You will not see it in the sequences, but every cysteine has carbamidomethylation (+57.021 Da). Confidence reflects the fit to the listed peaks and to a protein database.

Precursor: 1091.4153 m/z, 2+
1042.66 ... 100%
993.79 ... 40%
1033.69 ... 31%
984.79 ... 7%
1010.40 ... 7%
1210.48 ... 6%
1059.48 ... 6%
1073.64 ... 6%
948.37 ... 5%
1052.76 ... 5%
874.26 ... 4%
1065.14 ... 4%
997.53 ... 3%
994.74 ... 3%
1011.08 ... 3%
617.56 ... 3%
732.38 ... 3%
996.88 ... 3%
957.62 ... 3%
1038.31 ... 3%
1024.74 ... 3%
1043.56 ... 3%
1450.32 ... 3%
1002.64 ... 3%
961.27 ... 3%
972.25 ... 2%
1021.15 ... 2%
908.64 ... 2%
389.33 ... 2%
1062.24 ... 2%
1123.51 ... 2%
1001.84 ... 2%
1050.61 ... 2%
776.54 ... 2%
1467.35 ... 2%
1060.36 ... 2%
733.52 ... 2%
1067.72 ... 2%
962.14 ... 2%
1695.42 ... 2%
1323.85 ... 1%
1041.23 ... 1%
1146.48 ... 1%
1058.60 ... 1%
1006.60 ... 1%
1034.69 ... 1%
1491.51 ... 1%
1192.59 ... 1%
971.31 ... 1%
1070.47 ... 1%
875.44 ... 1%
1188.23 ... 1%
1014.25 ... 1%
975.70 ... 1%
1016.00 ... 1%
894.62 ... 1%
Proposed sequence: AVGS(+79.97)HCS(+79.97)LSEM(+15.99)DDLDLTR, 98%
Chemical formula: C80H134N24O39P2S2; Bonds covered: 5 of 17; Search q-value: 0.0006; Protein: Alkaline/neutral invertase CINV1 (CINV1, Q9LQF2); Protein positions: 8-25; Protein's organism: Arabidopsis thaliana; Measured neutral mass: 2180.816 Da; Stretches of unproven order: A1-L8, E10-D12, L14-D15, L16-R18
Assignments: 389.33 (y3) | 617.56 (y5) | 732.38 (y6) | 733.52 (y6 M+1) | 874.26 (b8-H3PO4) | 875.44 (b8-H3PO4 M+1) | 957.62 (y16-H3PO4²⁺) | 961.27 (b9-H3PO4) | 962.14 (b9-H3PO4 M+1) | 972.25 (b8) | 997.53 (y16-H2O²⁺) | 1042.66 (p-H3PO4²⁺) | 1059.48 (b9) | 1060.36 (b9 M+1) | 1210.48 (y10) | 1450.32 (b12)

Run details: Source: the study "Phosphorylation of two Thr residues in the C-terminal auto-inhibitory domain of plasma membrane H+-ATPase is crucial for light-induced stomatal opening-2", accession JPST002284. Derived from Arabidopsis thaliana. Phosphoproteome analysis of Arabidopsis guard cell protoplasts from wild type and phot1-5 phot2-1 mutant, kept under red light with or without a blue light pulse. The aim is to find which H+-ATPase sites are phosphorylated in response to blue light in a phototropin-dependent way. Guard cell protoplasts, TCA precipitation, urea lysis, reduction/alkylation, Lys-C/trypsin digestion, HAMMOC titania phosphopeptide enrichment, nanoLC C18 (80 min gradient), LTQ-Orbitrap DDA. Sample details: material: guard cell protoplasts; extract: phosphopeptide enrichment (HAMMOC titania). Proteins were digested with trypsin. The mass spectrometer was LTQ Orbitrap. Fragment tolerance: 0.5 m/z.